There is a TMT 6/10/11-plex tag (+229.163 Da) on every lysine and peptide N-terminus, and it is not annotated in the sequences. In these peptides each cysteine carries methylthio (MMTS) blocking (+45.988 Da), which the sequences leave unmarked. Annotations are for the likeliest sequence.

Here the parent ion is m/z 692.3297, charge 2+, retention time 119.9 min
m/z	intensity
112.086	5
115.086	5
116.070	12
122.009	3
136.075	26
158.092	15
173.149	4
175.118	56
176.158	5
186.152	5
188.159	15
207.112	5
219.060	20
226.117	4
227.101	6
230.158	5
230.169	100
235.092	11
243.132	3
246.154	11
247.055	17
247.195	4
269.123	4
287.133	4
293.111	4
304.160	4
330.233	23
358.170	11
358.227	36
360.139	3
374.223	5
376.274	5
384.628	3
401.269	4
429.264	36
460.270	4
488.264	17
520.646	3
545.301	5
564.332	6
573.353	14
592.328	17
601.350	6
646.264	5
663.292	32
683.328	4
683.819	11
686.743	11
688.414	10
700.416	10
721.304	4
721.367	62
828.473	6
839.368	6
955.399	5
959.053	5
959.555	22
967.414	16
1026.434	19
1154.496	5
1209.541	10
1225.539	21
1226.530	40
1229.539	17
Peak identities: 112.086 = immonium R-NH3, 136.075 = immonium Y, 158.092 = y1-NH3+, 175.118 = y1+, 219.060 = internal-PC-CO, 227.101 = internal-EP, 230.169 = tag ion, 243.132 = internal-LE, 247.055 = internal-PC, 287.133 = y2-NH3+, 293.111 = internal-YE, 304.160 = y2+, 330.233 = a1+, 358.227 = b1+, 360.139 = internal-PCL, 401.269 = a2+, 429.264 = b2+, 564.332 = a3+, 592.328 = b3+, 646.264 = y5-NH3+, 663.292 = y5+, 683.328 = prec-H2O++, 683.819 = prec-NH3++, 721.367 = b4+, 955.399 = y7+, 967.414 = b6+, 1026.434 = y8+, 1209.541 = b8+
ID: QAYEPCLER
Chance of being right: 99%
Mods: only the fixed ones
Monoisotopic mass: 1382.6525 Da
Intensity explained: 63%
Bond coverage: 7 of 8
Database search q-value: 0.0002
Neutral mass: 1382.645 Da
Residues whose order the peaks leave open: P5-C6
Likely also present: SGNIVAGIANESKK, 3+, precursor 692.42. Ions: 374.223 = b2+, 376.274 = y1+, 488.264 = b3+, 601.350 = b4+, 700.416 = b5+, 828.473 = b7+

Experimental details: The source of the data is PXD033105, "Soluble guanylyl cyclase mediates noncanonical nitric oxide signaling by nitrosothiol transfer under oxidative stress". The study's record names Mus musculus and Rattus norvegicus. The protease here was trypsin. Instrument for these spectra: Q Exactive HF.